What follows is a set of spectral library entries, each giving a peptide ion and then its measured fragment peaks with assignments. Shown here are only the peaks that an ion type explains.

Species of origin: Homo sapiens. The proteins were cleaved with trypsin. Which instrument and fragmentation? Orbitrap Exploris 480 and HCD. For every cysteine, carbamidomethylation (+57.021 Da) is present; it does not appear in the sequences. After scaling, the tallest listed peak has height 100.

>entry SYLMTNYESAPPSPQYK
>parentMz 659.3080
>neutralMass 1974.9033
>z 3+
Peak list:
129.102 / 6 (y1-18)
136.076 / 35 (immonium Y)
147.113 / 5 (y1)
216.098 / 7 (TN internal)
223.108 / 59 (a2)
226.118 / 8 (PQ internal)
251.102 / 27 (b2)
360.189 / 8 (y6(2+))
364.187 / 17 (b3)
408.716 / 58 (y7(2+))
535.287 / 30 (y4)
573.269 / 6 (PSPQY internal)
719.370 / 41 (y6)
816.422 / 100 (y7)
887.462 / 7 (y8)
974.494 / 16 (y9)
Confidence: firm